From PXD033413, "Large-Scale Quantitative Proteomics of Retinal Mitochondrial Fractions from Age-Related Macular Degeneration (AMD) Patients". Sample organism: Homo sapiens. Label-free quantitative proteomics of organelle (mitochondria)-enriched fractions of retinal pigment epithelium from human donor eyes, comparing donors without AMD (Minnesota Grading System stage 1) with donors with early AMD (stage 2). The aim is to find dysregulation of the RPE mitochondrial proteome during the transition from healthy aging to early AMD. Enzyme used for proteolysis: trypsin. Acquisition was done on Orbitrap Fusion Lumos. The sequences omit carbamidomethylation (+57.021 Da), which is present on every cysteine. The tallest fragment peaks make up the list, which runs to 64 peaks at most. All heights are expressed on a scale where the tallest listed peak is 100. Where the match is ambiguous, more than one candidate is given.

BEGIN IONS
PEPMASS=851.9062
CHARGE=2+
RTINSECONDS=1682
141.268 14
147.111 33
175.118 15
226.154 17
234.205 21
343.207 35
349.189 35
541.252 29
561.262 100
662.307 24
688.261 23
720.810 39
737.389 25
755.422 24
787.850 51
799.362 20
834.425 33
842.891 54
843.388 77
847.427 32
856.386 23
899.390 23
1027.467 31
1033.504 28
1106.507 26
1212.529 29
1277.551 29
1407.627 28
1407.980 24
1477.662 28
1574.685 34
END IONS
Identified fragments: 147.111 = y1+ | 349.189 = y3+ | 561.262 = y5+ | 662.307 = y6+ | 847.427 = y8+ | 1033.504 = y9+ | 1277.551 = y11+ | 1477.662 = y13+ | 1574.685 = y14+ | 787.850 = y14++ | 226.154 = b2+ | 541.252 = b5+ | 856.386 = b7+ | 1407.627 = b13-H2O+ | 842.891 = parent-H2O++ | 843.388 = parent-NH3++
Possible identities: {"KPAEDEWGKTPDAMK": "99%"}
PTMs: none | Chemical formula: C74H115N19O25S | Precursor error: -3.2 ppm | Bonds covered: 10 of 14 | Protein match: Ferritin light chain (FTL, P02792) | Location: 84-98 | Species: Homo sapiens | Residues the ladder does not order: A3-E4, G8-K9, P11-D12, A13-M14